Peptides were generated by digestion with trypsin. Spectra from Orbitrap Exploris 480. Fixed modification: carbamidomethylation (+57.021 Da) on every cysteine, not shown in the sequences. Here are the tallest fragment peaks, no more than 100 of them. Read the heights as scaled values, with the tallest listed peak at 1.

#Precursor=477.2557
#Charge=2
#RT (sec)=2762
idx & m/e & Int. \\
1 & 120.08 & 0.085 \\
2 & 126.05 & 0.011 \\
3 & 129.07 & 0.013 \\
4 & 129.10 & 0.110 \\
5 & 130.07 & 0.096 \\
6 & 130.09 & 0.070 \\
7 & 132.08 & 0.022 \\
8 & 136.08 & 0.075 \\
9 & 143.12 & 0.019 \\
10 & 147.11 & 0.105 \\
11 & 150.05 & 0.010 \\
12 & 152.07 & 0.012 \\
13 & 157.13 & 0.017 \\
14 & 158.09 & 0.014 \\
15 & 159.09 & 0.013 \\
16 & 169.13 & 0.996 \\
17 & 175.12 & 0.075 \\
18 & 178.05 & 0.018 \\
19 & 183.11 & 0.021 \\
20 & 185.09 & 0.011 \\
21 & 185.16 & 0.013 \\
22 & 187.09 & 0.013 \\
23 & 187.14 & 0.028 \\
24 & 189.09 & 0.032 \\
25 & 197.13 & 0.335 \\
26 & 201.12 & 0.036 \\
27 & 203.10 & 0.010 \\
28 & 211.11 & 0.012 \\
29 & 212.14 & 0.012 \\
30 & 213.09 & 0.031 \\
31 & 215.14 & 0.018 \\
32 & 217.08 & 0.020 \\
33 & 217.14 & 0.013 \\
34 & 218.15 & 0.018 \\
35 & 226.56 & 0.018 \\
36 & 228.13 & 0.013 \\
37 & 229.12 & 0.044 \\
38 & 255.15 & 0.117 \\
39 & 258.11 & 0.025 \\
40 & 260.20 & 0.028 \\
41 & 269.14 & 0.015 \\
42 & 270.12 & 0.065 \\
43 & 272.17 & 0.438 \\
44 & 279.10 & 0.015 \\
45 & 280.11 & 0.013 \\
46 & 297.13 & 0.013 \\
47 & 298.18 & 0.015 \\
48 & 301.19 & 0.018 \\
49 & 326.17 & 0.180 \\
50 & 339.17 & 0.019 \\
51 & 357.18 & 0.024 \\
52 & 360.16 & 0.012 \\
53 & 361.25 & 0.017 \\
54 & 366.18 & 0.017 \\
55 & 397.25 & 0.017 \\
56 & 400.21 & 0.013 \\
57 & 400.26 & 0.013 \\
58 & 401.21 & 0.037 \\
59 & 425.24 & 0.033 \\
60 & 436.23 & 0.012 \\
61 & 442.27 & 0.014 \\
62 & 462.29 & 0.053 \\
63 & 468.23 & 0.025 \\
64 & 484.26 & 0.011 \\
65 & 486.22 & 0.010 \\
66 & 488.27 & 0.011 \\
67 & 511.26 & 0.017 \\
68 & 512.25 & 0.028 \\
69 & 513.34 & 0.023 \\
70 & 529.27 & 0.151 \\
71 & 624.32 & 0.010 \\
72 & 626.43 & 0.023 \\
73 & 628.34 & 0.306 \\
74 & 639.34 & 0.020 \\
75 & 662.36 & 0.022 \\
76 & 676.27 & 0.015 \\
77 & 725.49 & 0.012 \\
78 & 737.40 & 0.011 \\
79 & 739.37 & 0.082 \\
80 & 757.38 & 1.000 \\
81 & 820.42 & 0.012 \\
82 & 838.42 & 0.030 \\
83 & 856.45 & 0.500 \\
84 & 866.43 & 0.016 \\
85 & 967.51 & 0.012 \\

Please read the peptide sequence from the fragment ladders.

Precursor neutral mass is 952.497 Da (m/z 477.2557, charge state 2+).

y series, reading in from the C-terminus, initial value water plus a proton (19.018):
y1 175.12: +156.10 = R
y2 272.17: +97.05 = P
y3 401.21: +129.04 = E
y4 529.27: +128.06 = Q
y5 628.34: +99.07 = V
y6 757.38: +129.04 = E
y7 856.45: +99.07 = V
From the last y ion to the whole peptide (MH+): 97.05 = P

Reading from the N-terminal end, the b series starts at a proton (1.007):
b2 197.13: +196.12 = a gap (could be P + V, in either order)
b3 326.17: +129.04 = E
b4 425.24: +99.07 = V

For the matched peptide, PVEVQEPR, the calculated mass is 952.498 Da.

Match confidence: 99%
Annotated peaks: 158.09: y1-NH3, 169.13: a2, 175.12: y1, 197.13: b2, 201.12: internal VE-CO, 211.11: internal VE-H2O, 228.13: internal VQ, 229.12: internal VE, 255.15: y2-NH3, 258.11: internal QE, 272.17: y2, 298.18: a3, 326.17: b3, 339.17: internal EVQ-H2O, 357.18: internal EVQ, 397.25: a4, 401.21: y3, 425.24: b4, 486.22: internal EVQE, 511.26: y4-H2O, 512.25: y4-NH3, 529.27: y4, 628.34: y5, 739.37: y6-H2O, 757.38: y6, 856.45: y7